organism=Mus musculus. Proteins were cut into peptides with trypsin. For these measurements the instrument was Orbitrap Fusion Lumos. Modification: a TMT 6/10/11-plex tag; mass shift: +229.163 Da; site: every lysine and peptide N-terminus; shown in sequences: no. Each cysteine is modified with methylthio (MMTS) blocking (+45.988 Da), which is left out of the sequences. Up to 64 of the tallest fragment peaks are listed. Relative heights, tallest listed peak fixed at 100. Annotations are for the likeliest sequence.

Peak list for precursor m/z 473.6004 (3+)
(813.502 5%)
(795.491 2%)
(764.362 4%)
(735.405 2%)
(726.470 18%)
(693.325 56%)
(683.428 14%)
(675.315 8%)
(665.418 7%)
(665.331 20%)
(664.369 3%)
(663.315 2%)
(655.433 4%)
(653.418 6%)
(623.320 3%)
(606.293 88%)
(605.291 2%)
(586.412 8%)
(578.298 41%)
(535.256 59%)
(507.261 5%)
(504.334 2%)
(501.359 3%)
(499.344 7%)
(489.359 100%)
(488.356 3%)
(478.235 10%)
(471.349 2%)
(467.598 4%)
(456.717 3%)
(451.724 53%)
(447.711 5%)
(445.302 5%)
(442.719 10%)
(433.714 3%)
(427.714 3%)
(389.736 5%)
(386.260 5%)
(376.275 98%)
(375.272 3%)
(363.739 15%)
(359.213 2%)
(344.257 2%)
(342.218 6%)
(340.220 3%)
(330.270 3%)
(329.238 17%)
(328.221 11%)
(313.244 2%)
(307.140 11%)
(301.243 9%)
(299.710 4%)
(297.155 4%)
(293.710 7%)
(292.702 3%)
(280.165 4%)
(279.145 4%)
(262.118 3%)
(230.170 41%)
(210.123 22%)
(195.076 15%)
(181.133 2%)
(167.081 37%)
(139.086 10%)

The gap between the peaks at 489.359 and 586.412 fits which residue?
Here the gap is 97.053, a match for proline (P) with its residue mass of 97.053.

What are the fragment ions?
376.28: y_1
489.36: y_2
586.41: y_3
293.71: y_3++
655.43: y_4
328.22: y_4++
726.47: y_5
363.74: y_5++
813.50: y_6
329.24: b_1
478.24: b_2
535.26: b_3
606.29: b_4
693.33: b_5
764.36: b_6
471.35: y_2-H2O
795.49: y_6-H2O
675.32: b_5-H2O
301.24: a_1
507.26: a_3
578.30: a_4
665.33: a_5
467.60: precursor-H2O+++
139.09: internal S[Dehydrated]P-CO
167.08: internal S[Dehydrated]P
280.17: internal S[Dehydrated]PL
230.17: tag ion

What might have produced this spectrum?
VCGASAS[Dehydrated]PLK (90%)

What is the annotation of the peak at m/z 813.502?
m/z 813.502 corresponds to y_6, i.e. the last 6 residues (SASPLK), charge 1+.